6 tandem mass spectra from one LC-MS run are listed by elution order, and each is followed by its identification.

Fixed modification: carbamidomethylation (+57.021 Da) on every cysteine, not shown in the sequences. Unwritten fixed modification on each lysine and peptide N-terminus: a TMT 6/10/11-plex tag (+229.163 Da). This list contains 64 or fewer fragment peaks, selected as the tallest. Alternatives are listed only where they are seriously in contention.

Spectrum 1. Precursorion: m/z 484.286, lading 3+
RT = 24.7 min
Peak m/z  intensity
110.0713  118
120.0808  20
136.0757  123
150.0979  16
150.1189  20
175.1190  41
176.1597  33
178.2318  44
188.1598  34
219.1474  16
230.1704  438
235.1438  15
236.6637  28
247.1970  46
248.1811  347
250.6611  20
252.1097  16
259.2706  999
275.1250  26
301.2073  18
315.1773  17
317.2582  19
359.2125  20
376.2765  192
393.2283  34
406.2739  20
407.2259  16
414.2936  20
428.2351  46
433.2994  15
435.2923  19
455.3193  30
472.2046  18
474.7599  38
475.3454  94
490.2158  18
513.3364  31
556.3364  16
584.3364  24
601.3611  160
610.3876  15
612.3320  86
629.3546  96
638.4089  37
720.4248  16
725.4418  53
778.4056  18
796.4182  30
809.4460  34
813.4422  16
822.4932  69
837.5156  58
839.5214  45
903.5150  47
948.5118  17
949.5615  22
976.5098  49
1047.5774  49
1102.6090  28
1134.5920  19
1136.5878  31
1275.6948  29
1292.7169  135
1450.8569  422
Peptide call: RNEPSYVK
Est. probability: 99%
Close rivals: -
Calculated monoisotopic mass: 1449.8346 Da
Measured neutral mass: 1449.836 Da
Order not fixed by the main ion series: R1-N2
Interpreted peaks:
y(1) 376.2765
y(2) 475.3454
y(3) 638.4089
y(4) 725.4418
y(5) 822.4932
b(2)(2+) 250.6611
b(3) 629.3546
b(5) 813.4422
b(5)(2+) 407.2259
b(6) 976.5098
y(7)-H2O 1047.5774
b(3)-NH3 612.3320
b(5)-NH3 796.4182
a(3) 601.3611
a(6) 948.5118
imm. Y 136.0757
whole tag 230.1704

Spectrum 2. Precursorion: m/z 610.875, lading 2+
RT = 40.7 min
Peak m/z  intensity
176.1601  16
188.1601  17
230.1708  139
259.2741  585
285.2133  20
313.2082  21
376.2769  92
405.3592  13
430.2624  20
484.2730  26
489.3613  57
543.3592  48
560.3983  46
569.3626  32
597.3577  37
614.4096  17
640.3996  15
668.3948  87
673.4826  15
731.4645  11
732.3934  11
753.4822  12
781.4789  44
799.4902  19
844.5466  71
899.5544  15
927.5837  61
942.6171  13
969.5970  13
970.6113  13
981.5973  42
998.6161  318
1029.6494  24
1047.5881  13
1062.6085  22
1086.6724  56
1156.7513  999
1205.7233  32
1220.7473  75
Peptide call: M[+15.9949]GNLAIK
Est. probability: 90%
Close rivals: -
Calculated monoisotopic mass: 1219.7364 Da
Measured neutral mass: 1219.735 Da
Order not fixed by the main ion series: G2-N3
Interpreted peaks:
y(1) 376.2769
y(2) 489.3613
y(3) 560.3983
y(4) 673.4826
y(6) 844.5466
b(5) 732.3934
b(3)-CH4SO 484.2730
b(4)-CH4SO 597.3577
b(5)-CH4SO 668.3948
b(6)-CH4SO 781.4789
p 1220.7473
whole tag 230.1708

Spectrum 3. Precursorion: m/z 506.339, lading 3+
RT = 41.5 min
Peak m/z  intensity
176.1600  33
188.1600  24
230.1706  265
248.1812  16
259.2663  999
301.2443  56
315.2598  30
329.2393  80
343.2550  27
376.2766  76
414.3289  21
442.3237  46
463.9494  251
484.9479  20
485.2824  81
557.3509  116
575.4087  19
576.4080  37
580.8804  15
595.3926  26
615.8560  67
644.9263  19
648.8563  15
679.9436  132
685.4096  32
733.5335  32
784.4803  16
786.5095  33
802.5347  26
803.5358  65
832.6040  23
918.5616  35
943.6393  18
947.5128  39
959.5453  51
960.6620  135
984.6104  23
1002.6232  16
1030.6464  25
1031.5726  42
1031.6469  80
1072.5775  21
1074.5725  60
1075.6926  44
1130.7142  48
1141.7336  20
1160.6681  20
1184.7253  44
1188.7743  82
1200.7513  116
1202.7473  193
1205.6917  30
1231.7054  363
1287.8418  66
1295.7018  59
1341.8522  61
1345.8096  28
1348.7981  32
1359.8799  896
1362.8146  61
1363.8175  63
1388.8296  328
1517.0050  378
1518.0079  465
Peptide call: VIDQVKK
Est. probability: 90%
Close rivals: -
Calculated monoisotopic mass: 1515.9957 Da
Measured neutral mass: 1515.995 Da
Order not fixed by the main ion series: none
Interpreted peaks:
y(1) 376.2766
y(2) 733.5335
y(3) 832.6040
y(4) 960.6620
y(5) 1075.6926
y(6) 1188.7743
b(1) 329.2393
b(2) 442.3237
b(3) 557.3509
b(4) 685.4096
b(5) 784.4803
b(6) 1141.7336
y(4)-NH3 943.6393
a(1) 301.2443
a(2) 414.3289
p 1517.0050
whole tag 230.1706
p M+1 1518.0079

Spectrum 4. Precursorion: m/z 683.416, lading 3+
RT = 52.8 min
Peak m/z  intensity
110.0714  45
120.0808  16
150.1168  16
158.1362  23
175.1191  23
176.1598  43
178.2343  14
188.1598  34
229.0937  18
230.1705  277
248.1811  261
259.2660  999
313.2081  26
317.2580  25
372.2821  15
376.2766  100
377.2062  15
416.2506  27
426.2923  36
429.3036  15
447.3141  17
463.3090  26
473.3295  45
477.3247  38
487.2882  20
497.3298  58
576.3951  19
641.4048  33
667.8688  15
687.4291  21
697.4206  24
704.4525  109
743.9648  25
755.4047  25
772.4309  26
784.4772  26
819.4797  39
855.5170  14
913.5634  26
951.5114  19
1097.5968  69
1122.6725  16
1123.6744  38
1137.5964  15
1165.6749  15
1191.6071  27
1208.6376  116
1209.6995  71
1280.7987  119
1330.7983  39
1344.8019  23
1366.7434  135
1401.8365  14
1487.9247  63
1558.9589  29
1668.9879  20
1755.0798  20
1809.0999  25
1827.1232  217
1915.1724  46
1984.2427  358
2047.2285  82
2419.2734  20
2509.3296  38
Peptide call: M[+15.9949]LAPLTKDQVTK
Est. probability: 90%
Close rivals: -
Calculated monoisotopic mass: 2047.2320 Da
Measured neutral mass: 2047.226 Da
Order not fixed by the main ion series: P4-K7
Interpreted peaks:
y(1) 376.2766
y(2) 477.3247
y(3) 576.3951
y(4) 704.4525
y(5) 819.4797
y(9) 1487.9247
y(10) 1558.9589
b(1) 377.2062
b(8) 1344.8019
y(4)-NH3 687.4291
b(2)-CH4SO 426.2923
b(3)-CH4SO 497.3298
b(8)-CH4SO 1280.7987
whole tag 230.1705

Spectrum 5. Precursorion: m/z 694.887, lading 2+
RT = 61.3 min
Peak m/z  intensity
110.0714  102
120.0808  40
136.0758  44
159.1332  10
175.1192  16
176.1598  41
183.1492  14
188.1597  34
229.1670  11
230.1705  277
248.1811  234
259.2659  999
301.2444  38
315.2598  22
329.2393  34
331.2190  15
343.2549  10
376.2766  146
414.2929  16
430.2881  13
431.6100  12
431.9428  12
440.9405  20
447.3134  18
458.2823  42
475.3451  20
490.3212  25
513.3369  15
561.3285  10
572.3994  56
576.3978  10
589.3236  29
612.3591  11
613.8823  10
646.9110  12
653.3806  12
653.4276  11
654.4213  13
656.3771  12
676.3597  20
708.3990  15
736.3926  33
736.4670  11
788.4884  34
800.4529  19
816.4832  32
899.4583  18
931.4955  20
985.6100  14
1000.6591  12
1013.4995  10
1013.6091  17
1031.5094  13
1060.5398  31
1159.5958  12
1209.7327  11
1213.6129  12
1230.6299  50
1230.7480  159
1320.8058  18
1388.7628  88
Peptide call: VEMFYNK
Est. probability: 99%
Close rivals: -
Calculated monoisotopic mass: 1387.7576 Da
Measured neutral mass: 1387.759 Da
Order not fixed by the main ion series: none
Interpreted peaks:
y(1) 376.2766
y(2) 490.3212
y(3) 653.3806
y(4) 800.4529
y(5) 931.4955
y(6) 1060.5398
b(1) 329.2393
b(2) 458.2823
b(3) 589.3236
b(4) 736.3926
b(5) 899.4583
b(6) 1013.4995
a(1) 301.2444
a(2) 430.2881
a(3) 561.3285
a(4) 708.3990
p 1388.7628
imm. F 120.0808
imm. Y 136.0758
whole tag 230.1705

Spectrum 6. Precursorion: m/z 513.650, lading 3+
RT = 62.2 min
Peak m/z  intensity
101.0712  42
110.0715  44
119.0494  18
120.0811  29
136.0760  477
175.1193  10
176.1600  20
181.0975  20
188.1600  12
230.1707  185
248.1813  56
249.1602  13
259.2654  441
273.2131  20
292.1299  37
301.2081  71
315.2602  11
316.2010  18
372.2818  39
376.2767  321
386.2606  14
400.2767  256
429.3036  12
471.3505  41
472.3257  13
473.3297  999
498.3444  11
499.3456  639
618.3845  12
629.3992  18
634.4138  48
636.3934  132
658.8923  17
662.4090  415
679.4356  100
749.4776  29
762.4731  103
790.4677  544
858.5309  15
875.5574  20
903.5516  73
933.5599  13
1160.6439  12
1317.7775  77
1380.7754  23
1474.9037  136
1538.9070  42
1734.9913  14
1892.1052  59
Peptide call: AVVYQIYPK
Est. probability: 99%
Close rivals: -
Calculated monoisotopic mass: 1537.9274 Da
Measured neutral mass: 1537.928 Da
Order not fixed by the main ion series: none
Interpreted peaks:
y(1) 376.2767
y(2) 473.3297
y(3) 636.3934
y(4) 749.4776
b(1) 301.2081
b(2) 400.2767
b(3) 499.3456
b(4) 662.4090
b(5) 790.4677
b(6) 903.5516
y(3)-H2O 618.3845
a(1) 273.2131
a(2) 372.2818
a(3) 471.3505
a(4) 634.4138
a(5) 762.4731
a(6) 875.5574
int. YQ 292.1299
imm. Q 101.0712
imm. Y 136.0760
whole tag 230.1707

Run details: Source species: Bacillus subtilis PY79. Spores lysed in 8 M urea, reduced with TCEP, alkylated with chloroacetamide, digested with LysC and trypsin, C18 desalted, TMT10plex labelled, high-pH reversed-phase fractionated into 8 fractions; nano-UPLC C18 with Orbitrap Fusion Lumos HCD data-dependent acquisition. The sample was digested using trypsin.